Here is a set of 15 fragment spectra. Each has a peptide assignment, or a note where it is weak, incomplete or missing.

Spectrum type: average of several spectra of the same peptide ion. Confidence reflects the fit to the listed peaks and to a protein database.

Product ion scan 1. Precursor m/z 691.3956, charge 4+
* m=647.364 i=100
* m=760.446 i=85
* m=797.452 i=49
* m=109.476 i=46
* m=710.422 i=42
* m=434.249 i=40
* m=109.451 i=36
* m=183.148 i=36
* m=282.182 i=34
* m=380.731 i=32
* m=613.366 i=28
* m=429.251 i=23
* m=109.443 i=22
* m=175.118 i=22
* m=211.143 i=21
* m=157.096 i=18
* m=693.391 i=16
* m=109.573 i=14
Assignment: [+304.2054]-EVNLPIAVLGAEIDQVSPPELVR (highly likely)
Theoretical neutral mass: 2761.5532 Da
Cleavages seen: 7 of 22
Order not fixed by the main ion series: V2-N3, P5-V16, P19-V22
Peaks accounted for: y1 (175.118) | internal LP-CO (183.148) | internal LP (211.143) | internal PIA (282.182) | b1 (434.249) | y5 (613.366) | b3 (647.364) | y6-NH3 (693.391) | y6 (710.422) | b4 (760.446) | y7 (797.452)

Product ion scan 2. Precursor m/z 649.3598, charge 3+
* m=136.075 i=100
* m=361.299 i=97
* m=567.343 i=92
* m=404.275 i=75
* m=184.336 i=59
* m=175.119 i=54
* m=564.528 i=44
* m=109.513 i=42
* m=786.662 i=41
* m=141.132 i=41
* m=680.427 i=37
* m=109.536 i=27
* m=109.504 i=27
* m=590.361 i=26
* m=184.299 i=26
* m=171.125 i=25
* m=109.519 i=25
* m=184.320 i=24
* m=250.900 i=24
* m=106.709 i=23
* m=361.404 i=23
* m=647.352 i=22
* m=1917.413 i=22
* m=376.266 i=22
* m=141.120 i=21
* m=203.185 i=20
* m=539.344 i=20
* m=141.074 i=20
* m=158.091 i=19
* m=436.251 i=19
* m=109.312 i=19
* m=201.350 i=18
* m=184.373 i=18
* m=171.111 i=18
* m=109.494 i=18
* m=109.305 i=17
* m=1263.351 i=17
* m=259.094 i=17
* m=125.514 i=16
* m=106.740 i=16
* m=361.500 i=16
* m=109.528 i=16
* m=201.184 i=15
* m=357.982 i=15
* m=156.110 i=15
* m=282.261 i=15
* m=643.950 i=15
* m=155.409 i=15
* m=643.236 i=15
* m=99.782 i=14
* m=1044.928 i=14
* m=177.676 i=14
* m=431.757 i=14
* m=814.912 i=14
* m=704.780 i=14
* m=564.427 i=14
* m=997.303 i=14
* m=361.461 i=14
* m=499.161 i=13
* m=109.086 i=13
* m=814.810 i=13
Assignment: [+304.2054]-VYILTQYNSASLNR (highly likely)
Theoretical neutral mass: 1945.0576 Da
Cleavages seen: 4 of 13
Order not fixed by the main ion series: V1-Y2, L4-N8, S9-N13
Peaks accounted for: immonium Y (136.075) | y1-NH3 (158.091) | y1 (175.119) | a2 (539.344) | b2 (567.343) | y6 (647.352) | b3 (680.427)

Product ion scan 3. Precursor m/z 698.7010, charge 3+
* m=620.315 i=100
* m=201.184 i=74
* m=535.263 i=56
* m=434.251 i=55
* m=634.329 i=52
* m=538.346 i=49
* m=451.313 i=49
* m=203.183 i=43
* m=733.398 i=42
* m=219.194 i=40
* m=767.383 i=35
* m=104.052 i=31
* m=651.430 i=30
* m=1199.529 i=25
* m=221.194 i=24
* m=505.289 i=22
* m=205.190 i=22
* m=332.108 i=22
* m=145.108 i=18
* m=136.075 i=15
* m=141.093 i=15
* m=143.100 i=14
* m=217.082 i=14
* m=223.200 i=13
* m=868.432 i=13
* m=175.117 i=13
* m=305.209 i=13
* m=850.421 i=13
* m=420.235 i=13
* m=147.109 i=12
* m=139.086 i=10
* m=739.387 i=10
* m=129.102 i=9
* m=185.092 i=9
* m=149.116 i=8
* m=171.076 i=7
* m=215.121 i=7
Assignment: [+304.2054]-EADFTTDDMILSK[+304.2054] (almost certain)
Theoretical neutral mass: 2093.0812 Da
Cleavages seen: 9 of 12
Order not fixed by the main ion series: T6-D8, M9-I10
Peaks accounted for: immonium M (104.052) | internal TD (217.082) | tag ion (305.209) | internal TDD (332.108) | b1 (434.251) | y1 (451.313) | b2 (505.289) | y2 (538.346) | b3 (620.315) | y3 (651.430) | a4 (739.387) | b4 (767.383) | b5-H2O (850.421) | b5 (868.432) | b8 (1199.529)

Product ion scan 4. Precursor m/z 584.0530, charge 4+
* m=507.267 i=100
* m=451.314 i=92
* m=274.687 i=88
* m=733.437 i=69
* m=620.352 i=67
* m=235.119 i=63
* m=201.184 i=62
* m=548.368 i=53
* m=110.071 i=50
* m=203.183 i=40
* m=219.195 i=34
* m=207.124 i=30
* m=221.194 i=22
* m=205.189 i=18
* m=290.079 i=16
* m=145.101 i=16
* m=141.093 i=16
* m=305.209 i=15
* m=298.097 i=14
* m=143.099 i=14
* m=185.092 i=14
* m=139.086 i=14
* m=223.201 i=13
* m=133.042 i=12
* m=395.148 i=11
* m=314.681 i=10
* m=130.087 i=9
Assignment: [+304.2054]-SDILPHC[+57.0215]EEDAVDPK[+304.2054] (highly likely)
Theoretical neutral mass: 2332.1830 Da
Cleavages seen: 5 of 14
Order not fixed by the main ion series: S1-D2, P5-D13
Peaks accounted for: immonium H (110.071) | immonium C(cam) (133.042) | internal PH-CO (207.124) | internal PH (235.119) | y2++ (274.687) | internal C[+57.0215]E (290.079) | internal HC[+57.0215] (298.097) | tag ion (305.209) | internal PHC[+57.0215] (395.148) | y1 (451.314) | b2 (507.267) | y2 (548.368) | b3 (620.352) | b4 (733.437)

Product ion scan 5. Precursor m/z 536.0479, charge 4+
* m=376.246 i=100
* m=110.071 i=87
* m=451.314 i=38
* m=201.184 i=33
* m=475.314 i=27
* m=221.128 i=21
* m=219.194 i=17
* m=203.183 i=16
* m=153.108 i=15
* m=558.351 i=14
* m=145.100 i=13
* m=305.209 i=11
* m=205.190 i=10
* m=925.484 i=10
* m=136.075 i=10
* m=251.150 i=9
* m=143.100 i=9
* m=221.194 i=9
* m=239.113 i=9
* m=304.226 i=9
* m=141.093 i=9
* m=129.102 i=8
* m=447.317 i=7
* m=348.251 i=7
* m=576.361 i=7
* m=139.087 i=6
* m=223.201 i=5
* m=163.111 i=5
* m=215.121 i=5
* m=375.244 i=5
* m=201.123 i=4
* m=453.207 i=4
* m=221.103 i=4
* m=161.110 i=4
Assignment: [+304.2054]-AVTFSDLHTEEGVK[+304.2054] (highly likely)
Theoretical neutral mass: 2140.1626 Da
Cleavages seen: 5 of 13
Order not fixed by the main ion series: F4-D6, L7-V13
Peaks accounted for: immonium H (110.071) | internal VT (201.123) | internal HT-H2O (221.103) | internal HT (239.113) | internal LH (251.150) | tag ion (305.209) | a1 (348.251) | b1 (376.246) | a2 (447.317) | y1 (451.314) | internal SDLH (453.207) | b2 (475.314) | b3-H2O (558.351) | b3 (576.361) | b6 (925.484)

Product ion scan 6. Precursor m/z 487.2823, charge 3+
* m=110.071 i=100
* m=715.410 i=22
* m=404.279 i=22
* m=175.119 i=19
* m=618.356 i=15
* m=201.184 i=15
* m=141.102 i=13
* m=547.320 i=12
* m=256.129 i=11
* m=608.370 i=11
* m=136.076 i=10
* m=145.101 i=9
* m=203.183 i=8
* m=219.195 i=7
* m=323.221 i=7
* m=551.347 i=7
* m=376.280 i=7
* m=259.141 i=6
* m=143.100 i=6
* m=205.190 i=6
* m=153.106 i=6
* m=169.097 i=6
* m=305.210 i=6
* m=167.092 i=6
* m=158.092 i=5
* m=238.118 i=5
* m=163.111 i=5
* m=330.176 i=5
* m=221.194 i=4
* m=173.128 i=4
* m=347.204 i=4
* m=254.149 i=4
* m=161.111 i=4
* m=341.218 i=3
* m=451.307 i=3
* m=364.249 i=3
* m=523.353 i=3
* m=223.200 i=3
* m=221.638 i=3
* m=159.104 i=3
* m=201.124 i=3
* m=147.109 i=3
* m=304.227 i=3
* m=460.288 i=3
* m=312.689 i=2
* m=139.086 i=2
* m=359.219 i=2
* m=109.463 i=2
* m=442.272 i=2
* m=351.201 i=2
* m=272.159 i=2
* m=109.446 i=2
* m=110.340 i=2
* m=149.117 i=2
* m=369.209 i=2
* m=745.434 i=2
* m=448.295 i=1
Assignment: [+304.2054]-VFGHPASIATR (almost certain)
Theoretical neutral mass: 1458.8250 Da
Cleavages seen: 9 of 10
Order not fixed by the main ion series: A9-T10
Peaks accounted for: immonium H (110.071) | internal PA-CO (141.102) | y1-NH3 (158.092) | internal PA (169.097) | internal SI-CO (173.128) | y1 (175.119) | internal SI (201.124) | internal PAS-H2O (238.118) | internal ASI-H2O (254.149) | internal PAS (256.129) | y2-NH3 (259.141) | internal ASI (272.159) | tag ion (305.210) | y3-NH3 (330.176) | y3 (347.204) | internal PASI (369.209) | b1 (404.279) | y4-H2O (442.272) | y4 (460.288) | a2 (523.353) | y5 (547.320) | b2 (551.347) | b3 (608.370) | y6 (618.356) | y7 (715.410) | b4 (745.434)

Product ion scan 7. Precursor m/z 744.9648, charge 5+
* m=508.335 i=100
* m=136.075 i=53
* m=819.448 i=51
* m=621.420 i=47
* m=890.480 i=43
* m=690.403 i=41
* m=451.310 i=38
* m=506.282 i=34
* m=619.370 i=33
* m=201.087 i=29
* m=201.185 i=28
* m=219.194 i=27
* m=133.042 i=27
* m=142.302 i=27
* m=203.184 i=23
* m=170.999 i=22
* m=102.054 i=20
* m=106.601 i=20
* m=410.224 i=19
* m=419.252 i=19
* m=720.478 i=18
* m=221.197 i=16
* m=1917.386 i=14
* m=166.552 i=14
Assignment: [+304.2054]-NSLAEAVVEGTGDHC[+57.0215]C[+57.0215]EYMTGGC[+57.0215]VVVLGK[+304.2054] (highly likely)
Theoretical neutral mass: 3719.7877 Da
Cleavages seen: 10 of 28
Order not fixed by the main ion series: V7-V25
Peaks accounted for: immonium E (102.054) | immonium C(cam) (133.042) | immonium Y (136.075) | internal AE (201.087) | b1 (419.252) | y1 (451.310) | b2 (506.282) | y2 (508.335) | b3 (619.370) | y3 (621.420) | b4 (690.403) | y4 (720.478) | b5 (819.448) | b6 (890.480)

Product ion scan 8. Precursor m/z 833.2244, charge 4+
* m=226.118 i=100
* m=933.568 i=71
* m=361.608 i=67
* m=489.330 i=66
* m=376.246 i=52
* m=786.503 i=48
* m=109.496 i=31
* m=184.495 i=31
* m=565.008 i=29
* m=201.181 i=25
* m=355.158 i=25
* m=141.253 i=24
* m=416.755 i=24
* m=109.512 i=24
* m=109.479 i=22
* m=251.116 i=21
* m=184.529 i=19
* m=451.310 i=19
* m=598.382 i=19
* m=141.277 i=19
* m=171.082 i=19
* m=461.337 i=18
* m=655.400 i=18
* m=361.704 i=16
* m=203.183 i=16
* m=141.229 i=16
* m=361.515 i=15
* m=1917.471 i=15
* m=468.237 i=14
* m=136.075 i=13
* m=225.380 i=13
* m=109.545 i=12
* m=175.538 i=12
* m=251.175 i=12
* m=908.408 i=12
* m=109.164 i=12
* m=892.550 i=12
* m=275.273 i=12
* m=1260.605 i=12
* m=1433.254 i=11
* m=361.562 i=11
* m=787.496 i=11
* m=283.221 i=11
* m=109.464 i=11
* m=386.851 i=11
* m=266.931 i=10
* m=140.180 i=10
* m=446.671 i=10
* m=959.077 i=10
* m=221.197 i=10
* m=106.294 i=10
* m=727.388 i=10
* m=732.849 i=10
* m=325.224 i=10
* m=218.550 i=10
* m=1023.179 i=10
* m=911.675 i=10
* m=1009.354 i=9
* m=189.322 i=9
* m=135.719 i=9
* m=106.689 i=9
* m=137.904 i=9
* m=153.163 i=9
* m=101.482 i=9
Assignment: [+304.2054]-ALPSIFPQIESVLLSPQEPFPHFK[+304.2054] (highly likely)
Theoretical neutral mass: 3328.8685 Da
Cleavages seen: 7 of 23
Order not fixed by the main ion series: P3-I5, P7-F20, P21-H22
Peaks accounted for: internal PQE (355.158) | b1 (376.246) | y4++ (416.755) | y1 (451.310) | a2 (461.337) | internal PQIE (468.237) | b2 (489.330) | y2 (598.382) | b4-H2O (655.400) | b5 (786.503) | b5 isotope (787.496) | b6 (933.568)

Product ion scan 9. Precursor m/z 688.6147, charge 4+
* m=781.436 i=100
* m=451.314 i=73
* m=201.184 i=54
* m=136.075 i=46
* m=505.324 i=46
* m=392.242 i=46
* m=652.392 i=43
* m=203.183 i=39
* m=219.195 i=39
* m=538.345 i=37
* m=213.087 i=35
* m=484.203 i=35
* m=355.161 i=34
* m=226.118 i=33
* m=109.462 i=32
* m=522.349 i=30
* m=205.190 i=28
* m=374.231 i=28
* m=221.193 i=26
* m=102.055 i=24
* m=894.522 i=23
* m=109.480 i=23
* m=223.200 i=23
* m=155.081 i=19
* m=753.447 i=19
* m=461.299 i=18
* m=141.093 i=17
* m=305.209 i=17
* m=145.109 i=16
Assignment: [+304.2054]-SIFEIPGAEEVAMETASFSK[+304.2054] (highly likely)
Theoretical neutral mass: 2750.4298 Da
Cleavages seen: 7 of 19
Order not fixed by the main ion series: P6-F18
Peaks accounted for: immonium E (102.055) | internal PGA (226.118) | tag ion (305.209) | internal PGAE (355.161) | b1 (392.242) | y1 (451.314) | internal PGAEE (484.203) | b2 (505.324) | y2 (538.345) | b3 (652.392) | a4 (753.447) | b4 (781.436) | b5 (894.522)

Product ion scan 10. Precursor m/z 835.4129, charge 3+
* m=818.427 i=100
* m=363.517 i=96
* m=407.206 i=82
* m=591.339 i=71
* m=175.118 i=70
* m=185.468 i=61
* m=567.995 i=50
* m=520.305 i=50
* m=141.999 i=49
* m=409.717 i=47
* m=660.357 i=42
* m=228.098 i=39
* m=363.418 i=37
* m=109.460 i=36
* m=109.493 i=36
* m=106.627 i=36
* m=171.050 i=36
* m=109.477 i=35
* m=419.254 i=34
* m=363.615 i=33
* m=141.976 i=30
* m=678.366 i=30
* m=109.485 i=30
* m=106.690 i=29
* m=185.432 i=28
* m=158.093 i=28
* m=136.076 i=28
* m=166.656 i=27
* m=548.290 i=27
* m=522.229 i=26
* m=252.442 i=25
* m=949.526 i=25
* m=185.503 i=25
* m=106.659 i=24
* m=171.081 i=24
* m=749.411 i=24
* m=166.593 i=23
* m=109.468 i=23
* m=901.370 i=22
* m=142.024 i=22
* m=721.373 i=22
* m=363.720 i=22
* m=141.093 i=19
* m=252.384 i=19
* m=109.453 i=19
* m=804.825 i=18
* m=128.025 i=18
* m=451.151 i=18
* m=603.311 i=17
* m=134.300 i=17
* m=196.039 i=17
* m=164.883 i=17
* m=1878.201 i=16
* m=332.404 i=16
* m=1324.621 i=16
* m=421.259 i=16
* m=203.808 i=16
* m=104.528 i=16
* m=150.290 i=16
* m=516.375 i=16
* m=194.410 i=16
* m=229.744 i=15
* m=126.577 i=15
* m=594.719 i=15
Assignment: [+304.2054]-NTASASLLVQNAESYEDTMR (almost certain)
Theoretical neutral mass: 2503.2167 Da
Cleavages seen: 10 of 19
Order not fixed by the main ion series: S6-L7, L8-E13, S14-E16, T18-M19
Peaks accounted for: immonium Y (136.076) | y1-NH3 (158.093) | y1 (175.118) | y3 (407.206) | b1 (419.254) | b2 (520.305) | y4 (522.229) | b3 (591.339) | b4-H2O (660.357) | b4 (678.366) | b5 (749.411) | b6-H2O (818.427) | y7 (901.370) | b7 (949.526)

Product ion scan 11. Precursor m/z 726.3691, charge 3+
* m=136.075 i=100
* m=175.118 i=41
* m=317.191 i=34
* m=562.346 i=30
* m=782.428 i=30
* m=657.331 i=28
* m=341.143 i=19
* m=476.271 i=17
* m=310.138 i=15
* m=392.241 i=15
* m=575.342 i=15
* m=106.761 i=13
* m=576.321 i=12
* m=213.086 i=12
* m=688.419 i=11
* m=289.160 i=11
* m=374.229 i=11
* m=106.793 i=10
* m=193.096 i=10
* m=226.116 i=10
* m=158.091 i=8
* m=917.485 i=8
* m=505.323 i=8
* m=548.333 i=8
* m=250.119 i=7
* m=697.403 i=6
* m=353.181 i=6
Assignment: [+304.2054]-SLGYGYVNFTNPQDAAR (highly likely)
Theoretical neutral mass: 2176.0856 Da
Cleavages seen: 7 of 16
Order not fixed by the main ion series: Y4-G5, Y6-N11, P12-D14
Peaks accounted for: immonium Y (136.075) | y1-NH3 (158.091) | y1 (175.118) | internal PQ (226.116) | y3 (317.191) | internal PQD (341.143) | b1 (392.241) | b2 (505.323) | b3 (562.346) | y6 (657.331) | b5 (782.428)

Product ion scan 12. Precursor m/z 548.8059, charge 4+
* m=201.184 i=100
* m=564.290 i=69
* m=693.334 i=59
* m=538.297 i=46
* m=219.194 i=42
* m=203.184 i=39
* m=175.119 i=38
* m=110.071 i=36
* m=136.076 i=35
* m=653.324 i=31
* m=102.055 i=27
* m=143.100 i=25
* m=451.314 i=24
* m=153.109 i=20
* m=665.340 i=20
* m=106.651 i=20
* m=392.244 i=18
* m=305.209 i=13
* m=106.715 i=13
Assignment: [+304.2054]-SGDELTSLK[+304.2054]DYVTR (highly likely)
Theoretical neutral mass: 2191.1946 Da
Cleavages seen: 6 of 13
Order not fixed by the main ion series: G2-D3, L5-K9, Y11-T13
Peaks accounted for: immonium E (102.055) | immonium Y (136.076) | y1 (175.119) | tag ion (305.209) | b1 (392.244) | y4 (538.297) | b3 (564.290) | y5 (653.324) | a4 (665.340) | b4 (693.334)

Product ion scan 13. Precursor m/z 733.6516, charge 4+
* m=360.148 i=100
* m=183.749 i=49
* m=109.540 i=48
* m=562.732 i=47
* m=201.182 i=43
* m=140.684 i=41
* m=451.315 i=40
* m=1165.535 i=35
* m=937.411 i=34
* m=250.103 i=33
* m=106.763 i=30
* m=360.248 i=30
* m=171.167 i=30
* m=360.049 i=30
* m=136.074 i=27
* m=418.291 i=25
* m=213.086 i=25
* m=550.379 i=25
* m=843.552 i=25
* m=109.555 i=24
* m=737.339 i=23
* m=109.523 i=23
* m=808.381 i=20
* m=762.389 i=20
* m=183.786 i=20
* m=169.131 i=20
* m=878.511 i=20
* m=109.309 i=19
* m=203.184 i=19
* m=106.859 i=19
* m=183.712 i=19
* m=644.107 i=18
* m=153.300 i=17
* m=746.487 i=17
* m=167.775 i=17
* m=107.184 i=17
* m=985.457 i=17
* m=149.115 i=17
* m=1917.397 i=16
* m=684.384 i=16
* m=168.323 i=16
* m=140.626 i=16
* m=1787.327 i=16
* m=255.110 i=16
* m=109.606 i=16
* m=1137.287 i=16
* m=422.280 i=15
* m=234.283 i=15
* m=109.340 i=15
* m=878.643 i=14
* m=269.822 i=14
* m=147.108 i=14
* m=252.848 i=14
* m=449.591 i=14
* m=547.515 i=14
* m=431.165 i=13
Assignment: [+304.2054]-MADDAELDLVILSPDADPPVVK[+304.2054] (highly likely)
Theoretical neutral mass: 2930.5772 Da
Cleavages seen: 8 of 21
Order not fixed by the main ion series: M1-D4, L7-D8, L9-D17, P19-V20
Peaks accounted for: y5++ (422.280) | y1 (451.315) | y2 (550.379) | b4 (737.339) | y4 (746.487) | b5 (808.381) | y5 (843.552) | b6 (937.411) | b8 (1165.535)

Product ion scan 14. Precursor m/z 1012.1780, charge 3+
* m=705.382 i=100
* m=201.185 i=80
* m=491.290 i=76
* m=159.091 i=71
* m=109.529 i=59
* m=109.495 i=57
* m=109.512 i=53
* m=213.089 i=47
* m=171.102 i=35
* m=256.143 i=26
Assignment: [+304.2054]-WVDFFNPDSQSVEWATPWSK[+304.2054] (about even)
Peaks accounted for: immonium W (159.091) | internal PD (213.089) | b1 (491.290) | b3 (705.382)

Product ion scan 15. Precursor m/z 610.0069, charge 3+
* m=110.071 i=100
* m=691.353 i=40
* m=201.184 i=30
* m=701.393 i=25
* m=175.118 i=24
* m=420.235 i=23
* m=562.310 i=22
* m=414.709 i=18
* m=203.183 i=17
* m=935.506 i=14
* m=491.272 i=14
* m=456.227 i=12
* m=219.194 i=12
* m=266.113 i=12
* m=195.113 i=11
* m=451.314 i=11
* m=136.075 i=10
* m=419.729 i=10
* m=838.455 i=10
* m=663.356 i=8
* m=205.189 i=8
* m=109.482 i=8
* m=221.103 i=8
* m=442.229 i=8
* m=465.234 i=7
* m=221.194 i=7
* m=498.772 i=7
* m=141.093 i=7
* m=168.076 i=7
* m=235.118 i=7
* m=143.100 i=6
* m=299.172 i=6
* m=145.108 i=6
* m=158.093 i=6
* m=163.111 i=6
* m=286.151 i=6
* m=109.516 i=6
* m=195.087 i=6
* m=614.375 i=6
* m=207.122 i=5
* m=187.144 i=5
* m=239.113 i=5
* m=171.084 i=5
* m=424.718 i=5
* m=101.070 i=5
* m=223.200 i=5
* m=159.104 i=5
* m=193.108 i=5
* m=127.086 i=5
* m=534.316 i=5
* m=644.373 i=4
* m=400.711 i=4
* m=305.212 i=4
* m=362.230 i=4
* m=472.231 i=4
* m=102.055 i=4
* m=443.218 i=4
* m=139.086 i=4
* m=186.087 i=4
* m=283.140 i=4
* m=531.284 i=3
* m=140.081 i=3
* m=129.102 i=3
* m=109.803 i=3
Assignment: [+304.2054]-DAAEHTLTAYK[+304.2054] (almost certain)
Theoretical neutral mass: 1826.9988 Da
Cleavages seen: 8 of 10
Order not fixed by the main ion series: L7-A9
Peaks accounted for: immonium E (102.055) | immonium H (110.071) | immonium Y (136.075) | internal HT-H2O (221.103) | internal HT (239.113) | tag ion (305.212) | b5++ (414.709) | b1 (420.235) | y1 (451.314) | b6-H2O++ (456.227) | b6++ (465.234) | b2 (491.272) | a3 (534.316) | b3 (562.310) | y2 (614.375) | a4 (663.356) | b4 (691.353)

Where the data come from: Sample species: Arabidopsis thaliana. Ions fragmented via HCD.